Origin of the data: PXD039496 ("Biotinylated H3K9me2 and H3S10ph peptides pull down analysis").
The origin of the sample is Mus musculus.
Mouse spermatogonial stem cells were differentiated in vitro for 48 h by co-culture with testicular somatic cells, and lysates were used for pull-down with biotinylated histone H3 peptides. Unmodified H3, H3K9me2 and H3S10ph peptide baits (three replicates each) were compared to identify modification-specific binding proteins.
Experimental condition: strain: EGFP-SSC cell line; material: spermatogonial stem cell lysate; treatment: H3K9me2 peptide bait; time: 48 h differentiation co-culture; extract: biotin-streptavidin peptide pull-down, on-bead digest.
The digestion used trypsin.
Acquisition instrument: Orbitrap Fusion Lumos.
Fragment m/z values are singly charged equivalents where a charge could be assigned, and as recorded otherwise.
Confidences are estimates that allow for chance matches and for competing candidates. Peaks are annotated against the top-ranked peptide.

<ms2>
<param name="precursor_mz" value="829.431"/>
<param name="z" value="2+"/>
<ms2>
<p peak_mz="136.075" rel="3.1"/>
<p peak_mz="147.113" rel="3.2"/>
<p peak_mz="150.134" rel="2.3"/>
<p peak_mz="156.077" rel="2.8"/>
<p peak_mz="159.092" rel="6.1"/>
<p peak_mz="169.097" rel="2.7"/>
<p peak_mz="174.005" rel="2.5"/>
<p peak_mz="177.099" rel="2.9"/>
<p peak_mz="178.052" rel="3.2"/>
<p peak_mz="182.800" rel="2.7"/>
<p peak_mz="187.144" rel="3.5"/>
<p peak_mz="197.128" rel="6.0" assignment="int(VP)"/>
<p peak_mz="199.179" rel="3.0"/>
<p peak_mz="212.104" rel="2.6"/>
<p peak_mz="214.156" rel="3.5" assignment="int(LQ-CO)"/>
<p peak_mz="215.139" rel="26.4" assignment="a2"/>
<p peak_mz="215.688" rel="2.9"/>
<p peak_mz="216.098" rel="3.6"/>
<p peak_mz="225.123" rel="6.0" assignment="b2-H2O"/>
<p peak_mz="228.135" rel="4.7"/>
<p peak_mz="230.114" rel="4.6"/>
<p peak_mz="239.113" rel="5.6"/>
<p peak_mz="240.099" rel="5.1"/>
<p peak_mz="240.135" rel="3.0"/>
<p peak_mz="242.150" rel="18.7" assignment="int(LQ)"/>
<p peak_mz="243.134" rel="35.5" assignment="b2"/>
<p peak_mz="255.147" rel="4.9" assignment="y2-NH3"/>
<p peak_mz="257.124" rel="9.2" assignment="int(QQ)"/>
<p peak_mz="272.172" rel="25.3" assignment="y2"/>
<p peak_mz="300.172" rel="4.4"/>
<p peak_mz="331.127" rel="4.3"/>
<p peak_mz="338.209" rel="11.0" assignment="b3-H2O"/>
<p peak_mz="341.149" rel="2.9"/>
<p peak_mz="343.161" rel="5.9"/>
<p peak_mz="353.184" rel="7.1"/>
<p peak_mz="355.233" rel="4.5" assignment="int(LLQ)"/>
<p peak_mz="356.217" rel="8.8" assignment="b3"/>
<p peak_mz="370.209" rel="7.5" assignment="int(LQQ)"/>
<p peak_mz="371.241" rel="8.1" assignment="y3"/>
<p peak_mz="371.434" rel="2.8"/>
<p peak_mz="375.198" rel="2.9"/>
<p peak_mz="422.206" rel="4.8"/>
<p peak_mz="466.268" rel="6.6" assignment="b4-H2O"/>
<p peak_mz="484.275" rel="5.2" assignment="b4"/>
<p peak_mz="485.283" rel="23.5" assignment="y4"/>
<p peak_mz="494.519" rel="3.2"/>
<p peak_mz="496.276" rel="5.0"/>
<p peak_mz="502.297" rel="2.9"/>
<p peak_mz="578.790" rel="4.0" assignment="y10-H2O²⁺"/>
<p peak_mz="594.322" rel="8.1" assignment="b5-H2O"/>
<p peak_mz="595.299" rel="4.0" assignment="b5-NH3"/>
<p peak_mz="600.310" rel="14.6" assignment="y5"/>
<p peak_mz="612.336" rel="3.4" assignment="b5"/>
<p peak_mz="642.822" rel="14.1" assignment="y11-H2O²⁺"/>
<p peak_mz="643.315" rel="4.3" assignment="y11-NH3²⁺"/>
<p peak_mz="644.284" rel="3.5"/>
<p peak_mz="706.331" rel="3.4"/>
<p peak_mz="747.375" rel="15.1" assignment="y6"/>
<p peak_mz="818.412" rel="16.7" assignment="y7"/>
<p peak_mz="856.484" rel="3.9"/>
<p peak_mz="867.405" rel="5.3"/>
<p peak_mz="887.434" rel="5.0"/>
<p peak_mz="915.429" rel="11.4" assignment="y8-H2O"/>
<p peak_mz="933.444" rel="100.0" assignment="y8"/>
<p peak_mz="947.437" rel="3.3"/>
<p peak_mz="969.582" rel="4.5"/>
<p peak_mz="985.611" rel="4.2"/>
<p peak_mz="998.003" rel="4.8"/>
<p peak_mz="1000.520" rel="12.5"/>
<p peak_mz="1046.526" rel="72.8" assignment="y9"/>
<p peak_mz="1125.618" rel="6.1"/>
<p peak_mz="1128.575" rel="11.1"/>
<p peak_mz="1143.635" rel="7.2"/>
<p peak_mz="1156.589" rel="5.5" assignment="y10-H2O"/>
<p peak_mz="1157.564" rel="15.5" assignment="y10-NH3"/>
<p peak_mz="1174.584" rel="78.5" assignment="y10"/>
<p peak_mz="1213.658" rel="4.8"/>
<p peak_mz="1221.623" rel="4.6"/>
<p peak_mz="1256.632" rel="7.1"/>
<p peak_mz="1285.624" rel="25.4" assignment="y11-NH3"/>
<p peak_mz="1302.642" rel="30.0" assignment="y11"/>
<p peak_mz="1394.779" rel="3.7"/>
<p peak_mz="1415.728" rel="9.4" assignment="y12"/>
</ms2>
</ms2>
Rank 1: ELLQQIS[+27.9949]AFDNVPR (90%)
PTMs: formylation on S7
Formula: C73H116N20O24
Theoretical neutral mass: 1656.8471 Da
Intensity explained: 75%
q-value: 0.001
Organism: Mus musculus
Observed mass: 1656.847 Da